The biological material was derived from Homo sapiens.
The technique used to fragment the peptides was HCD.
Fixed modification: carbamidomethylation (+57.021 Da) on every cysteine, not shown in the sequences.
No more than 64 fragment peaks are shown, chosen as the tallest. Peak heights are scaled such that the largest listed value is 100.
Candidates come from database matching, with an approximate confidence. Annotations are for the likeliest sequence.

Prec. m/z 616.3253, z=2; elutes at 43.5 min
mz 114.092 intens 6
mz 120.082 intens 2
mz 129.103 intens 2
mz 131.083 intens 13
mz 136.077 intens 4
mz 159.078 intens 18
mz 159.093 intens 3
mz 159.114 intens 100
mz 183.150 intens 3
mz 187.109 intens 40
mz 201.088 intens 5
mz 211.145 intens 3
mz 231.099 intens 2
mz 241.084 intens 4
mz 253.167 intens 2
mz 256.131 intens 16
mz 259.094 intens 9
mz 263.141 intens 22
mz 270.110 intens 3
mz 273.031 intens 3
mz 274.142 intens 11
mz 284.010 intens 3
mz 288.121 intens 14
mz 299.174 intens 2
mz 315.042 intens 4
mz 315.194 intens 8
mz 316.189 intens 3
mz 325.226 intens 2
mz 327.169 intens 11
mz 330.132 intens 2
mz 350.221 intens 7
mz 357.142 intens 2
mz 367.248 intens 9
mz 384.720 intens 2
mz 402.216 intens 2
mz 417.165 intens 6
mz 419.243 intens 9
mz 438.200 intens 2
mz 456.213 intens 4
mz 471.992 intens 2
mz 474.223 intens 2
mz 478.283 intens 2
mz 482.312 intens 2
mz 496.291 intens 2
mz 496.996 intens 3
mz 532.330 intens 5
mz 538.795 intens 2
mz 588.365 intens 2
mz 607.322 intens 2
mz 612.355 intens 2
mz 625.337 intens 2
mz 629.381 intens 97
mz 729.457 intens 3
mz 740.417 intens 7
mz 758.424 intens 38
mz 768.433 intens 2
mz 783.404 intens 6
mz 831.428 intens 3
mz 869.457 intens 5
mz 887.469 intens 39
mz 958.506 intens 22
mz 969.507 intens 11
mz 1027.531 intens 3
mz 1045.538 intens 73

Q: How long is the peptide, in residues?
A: Residues: 11.

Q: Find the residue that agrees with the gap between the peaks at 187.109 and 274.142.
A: Between the peaks lies a gap of 87.033, matching serine (S), for which the residue mass is 87.032.

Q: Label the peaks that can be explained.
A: y2 at 263.14; y3 at 419.24; y4 at 532.33; y5 at 629.38; y5++ at 315.19; y6 at 758.42; y7 at 887.47; y8 at 958.51; y9 at 1045.54; b2 at 187.11; b3 at 274.14; b5 at 474.22; b9 at 969.51; y3-NH3 at 402.22; y5-NH3 at 612.36; y6-H2O at 740.42; y7-H2O at 869.46; y9-H2O at 1027.53; b3-H2O at 256.13; b4-H2O at 327.17; b5-H2O at 456.21; a2 at 159.11; precursor-H2O++ at 607.32; SA-CO internal at 131.08; SA internal at 159.08; PL-CO internal at 183.15; AE internal at 201.09; PL internal at 211.15; EE-CO internal at 231.10; EE-H2O internal at 241.08; EE internal at 259.09; SAE-H2O internal at 270.11; SAE internal at 288.12; AEE internal at 330.13; PLR internal at 367.25; SAEE internal at 417.17; EPLR internal at 496.29; imm F at 120.08

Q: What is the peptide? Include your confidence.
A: {"SVSAEEPLRPF": "almost certain, 99%"}

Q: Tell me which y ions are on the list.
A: y2, y3, y4, y5, y6, y7, y8 and y9.

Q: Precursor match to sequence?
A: +9.4 ppm, based on a calculated m/z of 616.3195.

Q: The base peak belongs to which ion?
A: m/z 159.114 is due to a2, that is, the first 2 residues (SV), charge 1+, minus CO.